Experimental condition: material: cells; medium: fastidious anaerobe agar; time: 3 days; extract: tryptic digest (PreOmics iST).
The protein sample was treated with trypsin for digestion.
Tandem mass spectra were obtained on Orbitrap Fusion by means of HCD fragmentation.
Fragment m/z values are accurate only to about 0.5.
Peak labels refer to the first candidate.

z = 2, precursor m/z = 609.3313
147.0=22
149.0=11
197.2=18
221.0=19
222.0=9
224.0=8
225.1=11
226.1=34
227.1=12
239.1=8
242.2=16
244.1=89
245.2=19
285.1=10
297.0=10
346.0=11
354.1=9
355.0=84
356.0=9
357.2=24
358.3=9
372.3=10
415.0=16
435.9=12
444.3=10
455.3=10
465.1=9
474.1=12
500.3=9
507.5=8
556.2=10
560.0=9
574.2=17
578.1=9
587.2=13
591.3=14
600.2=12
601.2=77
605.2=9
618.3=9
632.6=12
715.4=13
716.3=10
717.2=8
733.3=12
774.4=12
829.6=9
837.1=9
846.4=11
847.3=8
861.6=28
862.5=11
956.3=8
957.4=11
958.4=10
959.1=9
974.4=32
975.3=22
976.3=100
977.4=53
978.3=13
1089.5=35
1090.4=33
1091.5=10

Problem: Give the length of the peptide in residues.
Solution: 11 residues.

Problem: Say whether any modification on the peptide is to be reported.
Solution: Negative.

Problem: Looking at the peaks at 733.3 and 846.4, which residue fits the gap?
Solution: The observed gap, 113.1, agrees with the residue mass of leucine or isoleucine (L/I), 113.1.

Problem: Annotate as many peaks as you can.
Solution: 147.0 = y1+ +K, 244.1 = y2+ +P, 372.3 = y3+ +Q, 774.4 = y7+, 976.3 = y9+ +DS, 1089.5 = y10+ +I, 242.2 = b2+ +KI, 357.2 = b3+ +D, 733.3 = b7+, 846.4 = b8+ +L, 974.4 = b9+ +Q, 226.1 = y2-H2O+, 354.1 = y3-H2O+, 224.0 = b2-H2O+, 225.1 = b2-NH3+, 715.4 = b7-H2O+, 956.3 = b9-H2O+, 957.4 = b9-NH3+, 600.2 = precursor-H2O++, 601.2 = precursor-NH3++, 975.3 = b9+ M+1, 977.4 = y9+ M+1

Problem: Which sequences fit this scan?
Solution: KIDSGMTLQPK, probability 0.99

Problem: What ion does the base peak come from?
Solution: At m/z 976.3 the ion is y9+, which denotes the last 9 residues (DSGMTLQPK), charge 1+.

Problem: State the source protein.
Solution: SLH domain-containing protein (HMPREF0389_00408, D6GS52), residues 38 to 48.

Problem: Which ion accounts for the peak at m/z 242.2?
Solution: It is b2+ at m/z 242.2: the first 2 residues (KI), charge 1+.

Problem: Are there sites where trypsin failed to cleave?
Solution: missed=1; after K1.